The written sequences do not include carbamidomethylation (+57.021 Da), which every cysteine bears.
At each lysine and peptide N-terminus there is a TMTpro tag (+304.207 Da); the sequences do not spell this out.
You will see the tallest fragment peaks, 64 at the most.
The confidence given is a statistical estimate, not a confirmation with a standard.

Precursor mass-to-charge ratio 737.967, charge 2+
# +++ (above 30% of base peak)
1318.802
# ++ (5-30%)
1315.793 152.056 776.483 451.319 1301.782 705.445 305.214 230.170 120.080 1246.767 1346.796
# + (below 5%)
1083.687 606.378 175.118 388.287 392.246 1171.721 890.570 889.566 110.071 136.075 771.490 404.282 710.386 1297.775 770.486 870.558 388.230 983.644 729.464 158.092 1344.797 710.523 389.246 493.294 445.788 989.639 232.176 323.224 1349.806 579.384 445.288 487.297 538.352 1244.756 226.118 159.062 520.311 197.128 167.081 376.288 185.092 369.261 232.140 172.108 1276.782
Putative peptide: STLVAIVVGVGR (firm)
Chemical formula: C60[13C]7H120N16[15N]2O18; Calculated monoisotopic mass: 1473.9204 Da; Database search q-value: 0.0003; Protein: Peptidyl-prolyl cis-trans isomerase FKBP10 (Fkbp10, Q61576); Position in protein: 85-96; Protein's organism: Mus musculus; Order taken from the database: G9-V10
Identified fragments: {"b5": 776.48, "b4": 705.45, "intact tag": 305.21, "y11": 1083.69, "b3": 606.38, "y1": 175.12, "b1": 392.25, "b6+i": 890.57, "b6": 889.57, "y8": 770.49, "y4": 388.23, "y1-NH3": 158.09, "b2": 493.29, "y5": 487.30, "y2": 232.14}

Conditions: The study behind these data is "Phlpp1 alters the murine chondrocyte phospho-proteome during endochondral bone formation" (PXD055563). Species sampled: Mus musculus. Conditions of this sample: material: chondrocytes; extract: phosphopeptide enriched (Fe-NTA); fraction: 02. Cleavage enzyme: trypsin. MS/MS acquired on Orbitrap Fusion Lumos.